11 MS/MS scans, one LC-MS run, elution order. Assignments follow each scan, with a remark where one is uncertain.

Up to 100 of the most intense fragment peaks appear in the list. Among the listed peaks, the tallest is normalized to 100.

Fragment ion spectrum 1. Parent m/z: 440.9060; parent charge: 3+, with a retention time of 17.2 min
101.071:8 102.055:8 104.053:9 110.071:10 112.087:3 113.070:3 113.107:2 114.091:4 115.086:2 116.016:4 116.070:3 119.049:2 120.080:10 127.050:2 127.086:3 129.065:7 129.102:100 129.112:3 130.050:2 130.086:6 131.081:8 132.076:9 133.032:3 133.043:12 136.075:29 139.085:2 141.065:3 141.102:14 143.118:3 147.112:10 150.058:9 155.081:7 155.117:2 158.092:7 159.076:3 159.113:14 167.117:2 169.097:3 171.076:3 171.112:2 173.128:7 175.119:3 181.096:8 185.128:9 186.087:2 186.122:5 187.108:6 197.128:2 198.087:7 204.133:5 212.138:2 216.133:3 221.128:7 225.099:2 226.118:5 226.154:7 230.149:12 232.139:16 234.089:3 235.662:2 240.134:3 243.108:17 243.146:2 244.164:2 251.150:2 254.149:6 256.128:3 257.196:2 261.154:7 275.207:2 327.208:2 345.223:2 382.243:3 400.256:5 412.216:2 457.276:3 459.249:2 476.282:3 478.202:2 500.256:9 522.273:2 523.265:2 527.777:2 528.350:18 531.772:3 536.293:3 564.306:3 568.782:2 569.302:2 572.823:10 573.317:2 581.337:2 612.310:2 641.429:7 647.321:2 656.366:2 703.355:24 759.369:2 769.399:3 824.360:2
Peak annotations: none
Proposed sequence: not identified

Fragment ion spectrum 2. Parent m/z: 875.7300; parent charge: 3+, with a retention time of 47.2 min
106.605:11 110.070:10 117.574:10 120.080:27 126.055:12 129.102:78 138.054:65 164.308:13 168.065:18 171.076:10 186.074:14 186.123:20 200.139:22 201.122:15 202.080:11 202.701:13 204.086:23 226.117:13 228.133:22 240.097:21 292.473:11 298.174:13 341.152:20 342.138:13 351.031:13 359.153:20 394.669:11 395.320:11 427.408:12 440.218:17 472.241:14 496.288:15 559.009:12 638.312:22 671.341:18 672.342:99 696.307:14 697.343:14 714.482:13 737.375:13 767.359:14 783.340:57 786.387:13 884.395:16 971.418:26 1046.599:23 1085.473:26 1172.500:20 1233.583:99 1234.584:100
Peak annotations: [(117.574, "y2(2+)"), (696.307, "y7"), (783.340, "y8"), (884.395, "y9"), (971.418, "y10"), (1085.473, "y11"), (1172.500, "y12"), (359.153, "b3"), (472.241, "b4"), (129.102, "y1-18"), (226.117, "b2-18"), (341.152, "b3-18"), (171.076, "b3-18(2+)"), (697.343, "b6-18"), (120.080, "imm(F)")]
Proposed sequence: DKDLKDTFNTSSTSNSTSSSSSNSK
Assignment confidence: 90%
Not ruled out: none in contention

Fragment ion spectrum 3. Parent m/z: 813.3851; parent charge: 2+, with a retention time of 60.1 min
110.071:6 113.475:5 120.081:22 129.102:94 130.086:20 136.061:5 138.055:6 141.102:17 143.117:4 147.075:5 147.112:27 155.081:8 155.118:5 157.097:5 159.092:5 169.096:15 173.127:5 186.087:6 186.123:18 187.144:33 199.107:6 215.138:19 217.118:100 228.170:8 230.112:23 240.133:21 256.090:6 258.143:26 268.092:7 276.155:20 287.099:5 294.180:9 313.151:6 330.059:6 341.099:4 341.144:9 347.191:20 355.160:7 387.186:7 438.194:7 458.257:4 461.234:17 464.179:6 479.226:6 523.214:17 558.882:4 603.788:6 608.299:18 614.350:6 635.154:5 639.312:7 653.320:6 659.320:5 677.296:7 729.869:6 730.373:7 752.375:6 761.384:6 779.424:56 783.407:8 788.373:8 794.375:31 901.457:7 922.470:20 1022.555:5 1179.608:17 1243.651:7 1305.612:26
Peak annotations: [(147.112, "y1"), (276.155, "y2"), (347.191, "y3"), (461.234, "y4"), (608.299, "y5"), (794.375, "y6"), (922.470, "y7"), (1179.608, "y10"), (129.102, "y1-18"), (130.086, "y1-17"), (258.143, "y2-18"), (120.081, "imm(F)"), (159.092, "imm(W)")]
Proposed sequence: (+42.01)-M(+15.99)EQGTVKWFNAEK
Assignment confidence: 99%
Not ruled out: none in contention

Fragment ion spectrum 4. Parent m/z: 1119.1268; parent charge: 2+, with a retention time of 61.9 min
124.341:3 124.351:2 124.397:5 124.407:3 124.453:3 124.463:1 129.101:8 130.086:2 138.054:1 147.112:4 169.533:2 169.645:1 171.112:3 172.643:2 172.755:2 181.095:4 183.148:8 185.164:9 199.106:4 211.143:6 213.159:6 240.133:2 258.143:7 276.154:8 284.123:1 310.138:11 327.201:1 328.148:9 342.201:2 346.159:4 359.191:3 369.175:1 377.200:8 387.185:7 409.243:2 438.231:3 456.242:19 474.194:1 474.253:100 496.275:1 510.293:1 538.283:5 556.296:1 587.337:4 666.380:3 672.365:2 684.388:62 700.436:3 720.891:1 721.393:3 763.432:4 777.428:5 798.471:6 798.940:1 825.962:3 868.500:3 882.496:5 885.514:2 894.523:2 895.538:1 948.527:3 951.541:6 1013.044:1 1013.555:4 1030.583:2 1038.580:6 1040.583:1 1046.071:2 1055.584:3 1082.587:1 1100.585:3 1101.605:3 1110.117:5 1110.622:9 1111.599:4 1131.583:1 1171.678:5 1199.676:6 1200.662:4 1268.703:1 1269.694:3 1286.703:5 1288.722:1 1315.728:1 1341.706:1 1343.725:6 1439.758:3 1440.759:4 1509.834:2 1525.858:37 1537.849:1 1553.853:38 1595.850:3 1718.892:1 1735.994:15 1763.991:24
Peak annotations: [(147.112, "y1"), (276.154, "y2"), (377.200, "y3"), (474.253, "y4"), (587.337, "y5"), (684.388, "y6"), (894.523, "y8"), (951.541, "y9"), (1038.580, "y10"), (1439.758, "y15"), (1595.850, "y16"), (948.527, "y19(2+)"), (1013.044, "y20(2+)"), (213.159, "b2"), (342.201, "b3"), (798.471, "b7"), (885.514, "b8"), (1013.555, "b10"), (1100.585, "b11"), (1199.676, "b12"), (1286.703, "b13"), (1343.725, "b14"), (672.365, "b14(2+)"), (1440.759, "b15"), (720.891, "b15(2+)"), (1553.853, "b16"), (777.428, "b16(2+)"), (825.962, "b17(2+)"), (1763.991, "b18"), (882.496, "b18(2+)"), (1046.071, "b21(2+)"), (129.101, "y1-18"), (130.086, "y1-17"), (258.143, "y2-18"), (359.191, "y3-18"), (456.242, "y4-18"), (666.380, "y6-18"), (496.275, "b5-18"), (868.500, "b8-17"), (1082.587, "b11-18"), (1268.703, "b13-18"), (1269.694, "b13-17"), (185.164, "a2"), (1171.678, "a12"), (1315.728, "a14"), (1525.858, "a16"), (1735.994, "a18"), (1110.117, "prec-18(2+)"), (1110.622, "prec-17(2+)"), (171.112, "int PT-28"), (181.095, "int PT-18"), (183.148, "int PI-28"), (199.106, "int PT"), (211.143, "int PI"), (310.138, "int PTE-18"), (328.148, "int PTE"), (409.243, "int PLPT"), (538.283, "int PLPTE")]
Proposed sequence: IVETAKRSGASVSGPIPLPTEK
Assignment confidence: 99%
Not ruled out: none in contention

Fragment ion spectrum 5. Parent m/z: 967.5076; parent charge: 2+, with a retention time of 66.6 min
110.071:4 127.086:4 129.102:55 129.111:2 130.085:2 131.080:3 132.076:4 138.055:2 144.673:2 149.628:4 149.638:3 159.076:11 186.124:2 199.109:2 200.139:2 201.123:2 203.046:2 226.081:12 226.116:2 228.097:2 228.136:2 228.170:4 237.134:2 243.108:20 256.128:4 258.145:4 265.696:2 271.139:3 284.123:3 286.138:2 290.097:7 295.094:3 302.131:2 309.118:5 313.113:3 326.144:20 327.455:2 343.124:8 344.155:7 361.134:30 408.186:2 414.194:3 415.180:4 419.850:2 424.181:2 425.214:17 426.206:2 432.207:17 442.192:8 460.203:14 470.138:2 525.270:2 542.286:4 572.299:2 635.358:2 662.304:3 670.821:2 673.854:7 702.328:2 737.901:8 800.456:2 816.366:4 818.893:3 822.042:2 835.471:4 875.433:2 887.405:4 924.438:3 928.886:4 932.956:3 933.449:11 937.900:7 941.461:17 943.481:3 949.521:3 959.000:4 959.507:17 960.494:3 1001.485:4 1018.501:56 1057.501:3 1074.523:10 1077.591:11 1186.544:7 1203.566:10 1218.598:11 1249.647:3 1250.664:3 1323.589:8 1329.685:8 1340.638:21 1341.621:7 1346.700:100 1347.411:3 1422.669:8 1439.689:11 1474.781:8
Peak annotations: [(635.358, "y5"), (835.471, "y7"), (1077.591, "y9"), (1249.647, "y11"), (1346.700, "y12"), (673.854, "y12(2+)"), (1474.781, "y13"), (737.901, "y13(2+)"), (159.076, "b2"), (361.134, "b4"), (460.203, "b5"), (129.102, "y1-18"), (130.085, "y1-17"), (258.145, "y2-17"), (1329.685, "y12-17"), (228.097, "b3-18"), (343.124, "b4-18"), (442.192, "b5-18"), (131.080, "a2"), (432.207, "a5"), (284.123, "int SDV-18"), (290.097, "int SSD"), (302.131, "int SDV"), (415.180, "int GDEL"), (129.111, "imm(R)")]
Proposed sequence: ASSDVKPGDELTVRFGQK
Assignment confidence: 90%
Not ruled out: none in contention

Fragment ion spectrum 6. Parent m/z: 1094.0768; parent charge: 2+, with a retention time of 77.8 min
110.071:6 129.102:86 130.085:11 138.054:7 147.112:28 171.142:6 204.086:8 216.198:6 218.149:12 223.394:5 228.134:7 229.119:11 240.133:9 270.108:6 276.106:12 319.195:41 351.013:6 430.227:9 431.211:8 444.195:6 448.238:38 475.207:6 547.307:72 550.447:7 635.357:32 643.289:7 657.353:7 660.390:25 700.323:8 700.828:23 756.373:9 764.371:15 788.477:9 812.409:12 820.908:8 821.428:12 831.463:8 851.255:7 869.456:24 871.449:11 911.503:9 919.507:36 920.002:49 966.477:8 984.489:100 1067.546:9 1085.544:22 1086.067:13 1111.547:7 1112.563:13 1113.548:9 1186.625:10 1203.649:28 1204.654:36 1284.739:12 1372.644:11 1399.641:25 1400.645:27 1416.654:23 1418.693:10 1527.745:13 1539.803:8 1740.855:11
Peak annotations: [(147.112, "y1"), (218.149, "y2"), (319.195, "y3"), (448.238, "y4"), (547.307, "y5"), (660.390, "y6"), (788.477, "y7"), (1203.649, "y11"), (919.507, "y16(2+)"), (643.289, "b5"), (756.373, "b6"), (869.456, "b7"), (984.489, "b8"), (1112.563, "b9"), (1399.641, "b12"), (700.323, "b12(2+)"), (1527.745, "b13"), (764.371, "b13(2+)"), (820.908, "b14(2+)"), (129.102, "y1-18"), (130.085, "y1-17"), (430.227, "y4-18"), (431.211, "y4-17"), (1186.625, "y11-17"), (966.477, "b8-18"), (812.409, "b14-17(2+)"), (1085.544, "prec-17(2+)"), (229.119, "int LD"), (110.071, "imm(H)"), (920.002, "y16(2+) 13C"), (1204.654, "y11 13C"), (1400.645, "b12 13C")]
Proposed sequence: AYDHRILDQSAEKIVETAK
Assignment confidence: 99%
Not ruled out: none in contention

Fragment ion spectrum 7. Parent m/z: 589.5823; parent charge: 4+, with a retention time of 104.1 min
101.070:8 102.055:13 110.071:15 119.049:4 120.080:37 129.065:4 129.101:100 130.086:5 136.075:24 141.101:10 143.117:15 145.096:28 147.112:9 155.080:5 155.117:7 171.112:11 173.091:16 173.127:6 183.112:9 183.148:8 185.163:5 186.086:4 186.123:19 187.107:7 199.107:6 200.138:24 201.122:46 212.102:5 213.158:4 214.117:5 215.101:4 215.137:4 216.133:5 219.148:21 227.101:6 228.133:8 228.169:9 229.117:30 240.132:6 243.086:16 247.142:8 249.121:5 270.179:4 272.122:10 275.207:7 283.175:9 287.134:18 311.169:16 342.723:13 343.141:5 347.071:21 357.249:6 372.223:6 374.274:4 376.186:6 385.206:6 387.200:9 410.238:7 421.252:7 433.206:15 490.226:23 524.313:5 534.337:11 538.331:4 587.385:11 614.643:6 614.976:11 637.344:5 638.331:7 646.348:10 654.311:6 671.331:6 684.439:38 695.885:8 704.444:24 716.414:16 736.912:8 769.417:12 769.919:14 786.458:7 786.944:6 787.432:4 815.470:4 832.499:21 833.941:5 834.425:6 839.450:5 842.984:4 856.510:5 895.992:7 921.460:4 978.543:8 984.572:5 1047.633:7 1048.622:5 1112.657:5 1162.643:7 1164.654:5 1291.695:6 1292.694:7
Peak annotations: [(147.112, "y1"), (275.207, "y2"), (374.274, "y3"), (587.385, "y6"), (684.439, "y7"), (342.723, "y7(2+)"), (856.510, "y9"), (984.572, "y10"), (1112.657, "y11"), (736.912, "y14(2+)"), (842.984, "y16(2+)"), (978.543, "y19(2+)"), (173.091, "b2"), (287.134, "b3"), (671.331, "b7"), (129.101, "y1-18"), (130.086, "y1-17"), (357.249, "y3-17"), (155.080, "b2-18"), (654.311, "b7-17"), (145.096, "a2"), (101.070, "imm(Q)")]
Proposed sequence: TANIGDVIVC(+57.02)TVKQATPGGVVKK
Assignment confidence: 99%
Not ruled out: none in contention

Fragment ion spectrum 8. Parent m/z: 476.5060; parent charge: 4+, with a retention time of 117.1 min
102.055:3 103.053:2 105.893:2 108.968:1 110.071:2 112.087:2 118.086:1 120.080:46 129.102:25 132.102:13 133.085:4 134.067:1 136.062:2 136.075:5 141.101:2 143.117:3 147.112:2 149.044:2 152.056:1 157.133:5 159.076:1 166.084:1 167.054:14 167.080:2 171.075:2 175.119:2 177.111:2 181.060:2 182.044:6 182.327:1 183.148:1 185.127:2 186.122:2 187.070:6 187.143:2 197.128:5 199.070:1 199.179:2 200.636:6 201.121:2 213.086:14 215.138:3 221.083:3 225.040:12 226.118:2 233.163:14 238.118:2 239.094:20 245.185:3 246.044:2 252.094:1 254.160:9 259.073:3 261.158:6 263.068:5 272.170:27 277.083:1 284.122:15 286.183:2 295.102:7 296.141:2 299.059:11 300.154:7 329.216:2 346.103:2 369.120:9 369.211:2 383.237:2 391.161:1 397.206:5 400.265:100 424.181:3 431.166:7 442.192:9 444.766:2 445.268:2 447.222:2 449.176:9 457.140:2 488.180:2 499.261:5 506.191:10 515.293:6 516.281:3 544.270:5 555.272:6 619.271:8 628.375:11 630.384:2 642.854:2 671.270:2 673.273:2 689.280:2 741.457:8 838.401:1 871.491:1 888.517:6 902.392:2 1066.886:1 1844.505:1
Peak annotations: [(147.112, "y1"), (400.265, "y3"), (200.636, "y3(2+)"), (515.293, "y4"), (628.375, "y5"), (741.457, "y6"), (888.517, "y7"), (444.766, "y7(2+)"), (263.068, "b2"), (391.161, "b3"), (506.191, "b4"), (619.271, "b5"), (902.392, "b8"), (129.102, "y1-18"), (286.183, "y2-17"), (383.237, "y3-17"), (871.491, "y7-17"), (199.070, "b2-64"), (442.192, "b4-64"), (488.180, "b4-18"), (555.272, "b5-64"), (284.122, "int PDA"), (300.154, "int DAL"), (397.206, "int LPDA"), (447.222, "int DALF"), (544.270, "int PDALF"), (112.087, "imm(R-17)"), (120.080, "imm(F)"), (445.268, "y7(2+) 13C")]
Proposed sequence: DM(+15.99)KDLPDALFIIDPRK
Assignment confidence: 99%
Not ruled out: none in contention

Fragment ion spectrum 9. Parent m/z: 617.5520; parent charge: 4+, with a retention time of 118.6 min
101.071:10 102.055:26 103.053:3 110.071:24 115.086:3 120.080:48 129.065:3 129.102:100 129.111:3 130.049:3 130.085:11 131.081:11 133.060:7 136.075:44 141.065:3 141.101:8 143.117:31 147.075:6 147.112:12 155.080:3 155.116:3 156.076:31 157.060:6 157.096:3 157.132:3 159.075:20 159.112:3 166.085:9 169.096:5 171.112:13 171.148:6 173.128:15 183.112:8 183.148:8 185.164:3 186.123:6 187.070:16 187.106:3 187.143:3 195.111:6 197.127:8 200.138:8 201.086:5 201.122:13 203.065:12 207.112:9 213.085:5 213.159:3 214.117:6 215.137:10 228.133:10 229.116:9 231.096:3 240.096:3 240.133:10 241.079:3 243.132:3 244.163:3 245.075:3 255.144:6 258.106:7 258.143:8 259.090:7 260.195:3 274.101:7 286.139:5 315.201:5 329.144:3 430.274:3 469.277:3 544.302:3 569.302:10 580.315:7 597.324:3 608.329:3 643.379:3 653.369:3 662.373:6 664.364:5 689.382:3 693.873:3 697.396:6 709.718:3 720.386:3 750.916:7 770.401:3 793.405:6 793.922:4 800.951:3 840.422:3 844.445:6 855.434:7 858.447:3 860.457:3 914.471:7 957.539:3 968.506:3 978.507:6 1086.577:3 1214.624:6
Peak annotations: [(156.076, "y1"), (255.144, "y2"), (569.302, "y5"), (697.396, "y6"), (957.539, "y8"), (664.364, "y11(2+)"), (793.405, "y13(2+)"), (171.112, "b2"), (720.386, "y12-17(2+)"), (143.117, "a2"), (101.071, "imm(Q)"), (102.055, "imm(E)"), (110.071, "imm(H)"), (120.080, "imm(F)"), (136.075, "imm(Y)")]
Proposed sequence: GIM(+15.99)TGNYEEEIEQLFKGEKVH
Assignment confidence: 90%
Not ruled out: none in contention

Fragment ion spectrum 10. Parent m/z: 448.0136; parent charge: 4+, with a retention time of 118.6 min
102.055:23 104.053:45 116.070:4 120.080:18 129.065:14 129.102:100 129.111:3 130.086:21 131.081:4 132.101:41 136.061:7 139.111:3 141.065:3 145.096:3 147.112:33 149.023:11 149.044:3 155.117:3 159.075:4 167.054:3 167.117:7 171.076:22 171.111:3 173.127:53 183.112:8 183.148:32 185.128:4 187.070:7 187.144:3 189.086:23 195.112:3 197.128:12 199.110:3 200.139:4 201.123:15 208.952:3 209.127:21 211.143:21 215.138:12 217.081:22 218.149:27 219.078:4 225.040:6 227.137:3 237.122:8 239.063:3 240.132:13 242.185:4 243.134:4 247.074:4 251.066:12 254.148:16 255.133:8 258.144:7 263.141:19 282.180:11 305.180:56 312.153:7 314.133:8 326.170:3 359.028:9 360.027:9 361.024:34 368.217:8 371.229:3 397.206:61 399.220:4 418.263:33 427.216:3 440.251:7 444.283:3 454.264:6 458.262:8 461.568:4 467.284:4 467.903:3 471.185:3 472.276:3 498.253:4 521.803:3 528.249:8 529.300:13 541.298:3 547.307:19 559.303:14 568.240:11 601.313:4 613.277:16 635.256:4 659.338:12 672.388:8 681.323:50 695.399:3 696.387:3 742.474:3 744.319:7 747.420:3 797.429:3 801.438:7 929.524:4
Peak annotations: [(147.112, "y1"), (218.149, "y2"), (305.180, "y3"), (418.263, "y4"), (547.307, "y5"), (747.420, "y7"), (201.123, "b2"), (458.262, "b4"), (559.303, "b5"), (672.388, "b6"), (801.438, "b7"), (929.524, "b8"), (521.803, "b9(2+)"), (129.102, "y1-18"), (130.086, "y1-17"), (200.139, "y2-18"), (529.300, "y5-18"), (183.112, "b2-18"), (440.251, "b4-18"), (541.298, "b5-18"), (173.127, "a2"), (371.229, "int LKE"), (472.276, "int LKET"), (102.055, "imm(E)")]
Proposed sequence: SLKETLEKLTVELSAK
Assignment confidence: 99%
Not ruled out: none in contention

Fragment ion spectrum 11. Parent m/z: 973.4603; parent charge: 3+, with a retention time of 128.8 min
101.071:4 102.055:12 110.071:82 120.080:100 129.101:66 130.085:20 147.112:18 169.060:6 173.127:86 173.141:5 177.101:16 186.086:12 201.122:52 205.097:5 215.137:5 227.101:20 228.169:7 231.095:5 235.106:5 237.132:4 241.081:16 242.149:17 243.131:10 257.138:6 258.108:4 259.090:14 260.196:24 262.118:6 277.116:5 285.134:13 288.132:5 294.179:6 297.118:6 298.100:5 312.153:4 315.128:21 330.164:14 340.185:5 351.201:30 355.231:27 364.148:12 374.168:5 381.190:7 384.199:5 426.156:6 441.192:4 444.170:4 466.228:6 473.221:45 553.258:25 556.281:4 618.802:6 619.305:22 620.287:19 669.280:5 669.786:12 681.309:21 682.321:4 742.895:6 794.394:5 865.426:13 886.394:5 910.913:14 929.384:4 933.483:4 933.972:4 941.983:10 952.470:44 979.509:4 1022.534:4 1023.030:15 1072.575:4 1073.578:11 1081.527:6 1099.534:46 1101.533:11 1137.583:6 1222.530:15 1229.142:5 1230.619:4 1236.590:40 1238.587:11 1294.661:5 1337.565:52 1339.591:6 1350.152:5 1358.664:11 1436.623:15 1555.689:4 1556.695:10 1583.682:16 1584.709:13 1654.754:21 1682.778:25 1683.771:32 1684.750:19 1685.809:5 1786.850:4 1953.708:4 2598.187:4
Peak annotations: [(147.112, "y1"), (294.179, "y2"), (351.201, "y3"), (466.228, "y4"), (553.258, "y5"), (681.309, "y6"), (794.394, "y7"), (865.426, "y8"), (952.470, "y9"), (1099.534, "y10"), (1236.590, "y11"), (618.802, "y11(2+)"), (205.097, "b2"), (262.118, "b3"), (1222.530, "b11"), (1337.565, "b12"), (669.280, "b12(2+)"), (1436.623, "b13"), (1583.682, "b14"), (1682.778, "b15"), (129.101, "y1-18"), (130.085, "y1-17"), (1081.527, "y10-18"), (177.101, "a2"), (215.137, "int IE-28"), (235.106, "int FS"), (237.132, "int VH"), (242.149, "int IQ"), (243.131, "int IE"), (257.138, "int HF-28"), (285.134, "int HF"), (384.199, "int FVH"), (101.071, "imm(Q)"), (102.055, "imm(E)"), (110.071, "imm(H)"), (120.080, "imm(F)"), (1683.771, "b15 13C")]
Proposed sequence: GFGFIERENGDDVFVHFSAIQSDGFK
Assignment confidence: 99%
Not ruled out: none in contention

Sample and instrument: The sample is from Bacillus subtilis subsp. subtilis str. 168. Sample details: strain: 168 trp+; material: cells (intracellular proteins); extract: Lys-C digest; method: Q Exactive, HCD. MS2 fragmentation method: HCD.